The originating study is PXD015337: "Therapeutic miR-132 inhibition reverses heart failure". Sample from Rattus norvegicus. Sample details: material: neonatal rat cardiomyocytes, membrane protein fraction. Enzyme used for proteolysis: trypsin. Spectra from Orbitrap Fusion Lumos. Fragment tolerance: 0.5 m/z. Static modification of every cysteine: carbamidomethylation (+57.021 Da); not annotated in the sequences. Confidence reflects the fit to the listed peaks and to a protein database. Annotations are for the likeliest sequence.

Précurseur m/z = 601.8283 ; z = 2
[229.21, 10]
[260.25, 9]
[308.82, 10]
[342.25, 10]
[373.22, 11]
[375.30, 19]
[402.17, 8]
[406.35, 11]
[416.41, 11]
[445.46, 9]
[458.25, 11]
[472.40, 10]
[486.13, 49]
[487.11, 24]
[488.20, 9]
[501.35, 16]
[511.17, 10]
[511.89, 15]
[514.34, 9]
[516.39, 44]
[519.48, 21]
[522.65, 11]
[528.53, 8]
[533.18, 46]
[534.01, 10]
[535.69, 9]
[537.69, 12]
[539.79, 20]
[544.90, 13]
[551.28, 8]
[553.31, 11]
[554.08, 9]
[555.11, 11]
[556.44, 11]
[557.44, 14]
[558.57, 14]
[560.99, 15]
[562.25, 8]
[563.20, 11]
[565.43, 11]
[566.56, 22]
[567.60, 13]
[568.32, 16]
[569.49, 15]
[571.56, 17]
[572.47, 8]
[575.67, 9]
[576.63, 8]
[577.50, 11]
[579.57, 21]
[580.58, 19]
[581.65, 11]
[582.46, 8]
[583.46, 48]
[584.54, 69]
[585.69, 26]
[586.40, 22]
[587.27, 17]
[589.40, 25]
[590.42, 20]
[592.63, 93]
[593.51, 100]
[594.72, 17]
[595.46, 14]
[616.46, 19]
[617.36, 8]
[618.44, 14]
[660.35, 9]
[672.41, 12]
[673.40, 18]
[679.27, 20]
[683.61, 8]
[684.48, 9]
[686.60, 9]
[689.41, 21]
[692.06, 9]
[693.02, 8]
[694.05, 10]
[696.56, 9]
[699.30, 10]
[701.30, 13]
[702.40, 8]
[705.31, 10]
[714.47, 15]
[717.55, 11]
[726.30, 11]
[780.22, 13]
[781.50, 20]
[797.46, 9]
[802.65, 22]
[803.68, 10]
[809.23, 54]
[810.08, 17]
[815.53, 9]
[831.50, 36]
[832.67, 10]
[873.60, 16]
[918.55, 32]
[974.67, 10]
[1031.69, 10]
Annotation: 375.30 y3 +SLR, 689.41 y6 +QSV, 802.65 y7 +L, 873.60 y8 +A, 974.67 y9 +T, 229.21 b2 +NN, 514.34 b5 +TAL, 373.22 a4, 592.63 p-H2O 2+, 803.68 y7 iso1
Top hit: NNTALQSVSLR
Posterior probability: 0.60
Observed mass: 1201.642 Da